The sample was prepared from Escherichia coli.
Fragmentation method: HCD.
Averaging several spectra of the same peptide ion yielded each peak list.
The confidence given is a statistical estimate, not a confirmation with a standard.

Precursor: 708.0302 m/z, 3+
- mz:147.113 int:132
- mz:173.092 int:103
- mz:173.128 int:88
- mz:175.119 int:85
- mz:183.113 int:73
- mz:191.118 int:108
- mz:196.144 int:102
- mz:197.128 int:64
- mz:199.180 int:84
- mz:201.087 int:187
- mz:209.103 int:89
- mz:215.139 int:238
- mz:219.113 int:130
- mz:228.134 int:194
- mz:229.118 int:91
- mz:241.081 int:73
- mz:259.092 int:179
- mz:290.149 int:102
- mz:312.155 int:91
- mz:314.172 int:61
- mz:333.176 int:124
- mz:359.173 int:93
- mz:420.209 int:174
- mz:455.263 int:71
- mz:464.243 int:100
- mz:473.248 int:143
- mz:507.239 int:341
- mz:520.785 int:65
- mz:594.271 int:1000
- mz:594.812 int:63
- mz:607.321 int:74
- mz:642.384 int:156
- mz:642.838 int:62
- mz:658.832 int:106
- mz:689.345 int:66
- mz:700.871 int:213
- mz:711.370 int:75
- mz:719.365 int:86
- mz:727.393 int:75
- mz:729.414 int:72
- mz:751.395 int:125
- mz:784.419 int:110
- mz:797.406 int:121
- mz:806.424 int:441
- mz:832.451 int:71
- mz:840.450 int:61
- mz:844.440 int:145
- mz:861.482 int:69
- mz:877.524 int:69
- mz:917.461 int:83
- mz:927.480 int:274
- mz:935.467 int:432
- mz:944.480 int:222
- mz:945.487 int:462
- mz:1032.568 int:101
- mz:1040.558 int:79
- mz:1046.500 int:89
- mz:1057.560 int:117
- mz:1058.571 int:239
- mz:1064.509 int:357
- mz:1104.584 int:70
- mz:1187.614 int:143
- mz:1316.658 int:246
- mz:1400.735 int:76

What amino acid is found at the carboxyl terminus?
Lysine, written K.

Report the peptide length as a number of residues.
It contains 20 residues.

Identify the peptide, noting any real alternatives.
AELKSLSDTLEEVLSSSGEK (0.99)

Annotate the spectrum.
y(1)+ = 147.11; a(2)+ = 173.09; internal-TL-H2O = 197.13; b(2)+ = 201.09; internal-TL = 215.14; internal-EV = 229.12; internal-EE-H2O = 241.08; internal-EE = 259.09; b(3)+ = 314.17; y(3)+ = 333.18; y(4)+ = 420.21; b(9)-H2O++ = 464.24; b(9)++ = 473.25; y(5)+ = 507.24; b(10)-H2O++ = 520.79; y(6)+ = 594.27; b(6)+ = 642.38; b(12)++ = 658.83; y(7)-H2O+ = 689.35; b(7)+ = 729.41; y(8)+ = 806.42; b(8)+ = 844.44; y(9)-H2O+ = 917.46; b(9)-H2O+ = 927.48; y(9)+ = 935.47; b(9)+ = 945.49; b(10)-H2O+ = 1040.56; y(10)-H2O+ = 1046.50; b(10)+ = 1058.57; y(10)+ = 1064.51; b(11)+ = 1187.61; b(12)+ = 1316.66

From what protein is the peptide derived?
Uncharacterized protein YqjD (yqjD, P64581), residues 12 to 31.

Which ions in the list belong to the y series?
y1, y3, y4, y5, y6, y8, y9 and y10.

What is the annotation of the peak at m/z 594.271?
m/z 594.271 = y(6)+; the last 6 residues (SSSGEK), charge 1+.

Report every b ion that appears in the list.
b2, b3, b6, b7, b8, b9, b10, b11 and b12.